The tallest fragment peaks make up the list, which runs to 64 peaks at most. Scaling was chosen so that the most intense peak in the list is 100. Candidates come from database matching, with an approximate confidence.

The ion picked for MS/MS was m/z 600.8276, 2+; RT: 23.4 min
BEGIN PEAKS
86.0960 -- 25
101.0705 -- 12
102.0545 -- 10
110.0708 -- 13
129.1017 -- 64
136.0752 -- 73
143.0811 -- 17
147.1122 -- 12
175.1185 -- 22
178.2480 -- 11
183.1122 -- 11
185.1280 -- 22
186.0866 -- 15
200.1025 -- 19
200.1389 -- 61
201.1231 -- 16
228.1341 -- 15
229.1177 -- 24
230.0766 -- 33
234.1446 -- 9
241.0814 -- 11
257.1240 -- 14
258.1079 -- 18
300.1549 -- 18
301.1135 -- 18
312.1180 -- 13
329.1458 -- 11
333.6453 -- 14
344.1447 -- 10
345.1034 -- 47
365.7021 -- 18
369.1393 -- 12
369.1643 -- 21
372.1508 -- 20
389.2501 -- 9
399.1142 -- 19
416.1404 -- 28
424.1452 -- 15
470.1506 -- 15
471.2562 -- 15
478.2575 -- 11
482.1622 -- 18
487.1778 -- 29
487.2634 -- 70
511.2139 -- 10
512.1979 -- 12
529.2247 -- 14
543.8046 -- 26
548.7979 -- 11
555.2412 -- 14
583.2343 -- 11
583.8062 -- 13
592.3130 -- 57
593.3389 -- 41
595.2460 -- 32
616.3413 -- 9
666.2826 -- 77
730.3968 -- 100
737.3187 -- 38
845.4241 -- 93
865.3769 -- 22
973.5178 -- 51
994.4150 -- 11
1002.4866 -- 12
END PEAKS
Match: NLKDHGFLTR
ID confidence: confident
Monoisotopic mass: 1199.6411 Da
Mass error: -0.4 ppm
Bond coverage: 7 of 9
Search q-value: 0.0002
From protein: Small ribosomal subunit protein uS9 (rpsI, A0A1P8JMN2)
Neutral mass: 1199.641 Da
Stretches of unproven order: G6-F7, L8-T9
Interpreted peaks:
* 86.0960 = imm. L/I
* 110.0708 = imm. H
* 175.1185 = y1
* 200.1389 = a2
* 228.1341 = b2
* 365.7021 = y6++
* 389.2501 = y3
* 471.2562 = b4
* 478.2575 = y8-H2O++
* 487.2634 = y8++
* 543.8046 = y9++
* 592.3130 = precursor-NH3++
* 593.3389 = y5
* 730.3968 = y6
* 845.4241 = y7
* 973.5178 = y8

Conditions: The material is from Prevotella intermedia ATCC 25611 = DSM 20706. Conditions of this sample: strain: ATCC 25611. The enzyme used for digestion was trypsin. Data were collected on Orbitrap Fusion Lumos.